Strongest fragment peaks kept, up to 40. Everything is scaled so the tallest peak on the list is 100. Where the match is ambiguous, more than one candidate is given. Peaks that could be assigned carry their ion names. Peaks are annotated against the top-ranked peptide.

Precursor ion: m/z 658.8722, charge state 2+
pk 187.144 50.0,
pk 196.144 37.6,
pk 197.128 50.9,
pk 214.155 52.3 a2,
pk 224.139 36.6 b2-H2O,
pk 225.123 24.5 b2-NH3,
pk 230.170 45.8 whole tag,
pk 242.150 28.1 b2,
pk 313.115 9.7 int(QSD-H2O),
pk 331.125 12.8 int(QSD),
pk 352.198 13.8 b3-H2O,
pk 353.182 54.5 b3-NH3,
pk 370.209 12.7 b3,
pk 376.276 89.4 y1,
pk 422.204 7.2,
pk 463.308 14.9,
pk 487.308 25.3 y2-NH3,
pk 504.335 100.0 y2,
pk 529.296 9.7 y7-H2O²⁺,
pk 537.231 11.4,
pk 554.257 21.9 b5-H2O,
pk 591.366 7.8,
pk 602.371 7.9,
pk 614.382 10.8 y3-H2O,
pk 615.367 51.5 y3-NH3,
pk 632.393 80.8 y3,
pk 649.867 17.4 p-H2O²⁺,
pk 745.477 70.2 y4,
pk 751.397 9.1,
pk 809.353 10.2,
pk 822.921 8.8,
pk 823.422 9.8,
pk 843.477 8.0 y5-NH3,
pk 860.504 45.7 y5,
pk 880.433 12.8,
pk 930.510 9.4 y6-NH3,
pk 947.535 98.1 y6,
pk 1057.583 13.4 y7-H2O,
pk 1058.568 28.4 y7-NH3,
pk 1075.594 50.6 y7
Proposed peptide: QLQSDLQQK(tmt), probability 0.99
Mods: a TMT 6/10/11-plex tag on K9
Calculated monoisotopic mass: 1315.7299 Da
Matched intensity: 81%
Backbone bonds with an ion: 7 of 8
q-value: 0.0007
Order not shown by the fragments: Q1-L2

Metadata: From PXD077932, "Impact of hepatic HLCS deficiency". Material from Mus musculus was analysed. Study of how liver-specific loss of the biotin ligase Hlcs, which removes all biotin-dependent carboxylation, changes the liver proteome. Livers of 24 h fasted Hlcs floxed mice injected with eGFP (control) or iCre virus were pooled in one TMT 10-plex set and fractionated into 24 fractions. Sample conditions: run type: fraction series; material: liver; genotype: Hlcs floxed; time: 24 h fasted; tmt mix: eGFP-injected control and iCre-injected Hlcs liver knockout; fraction: 8. Digestion of the proteins employed trypsin. Instrument: Orbitrap Fusion Lumos; fragmentation: HCD.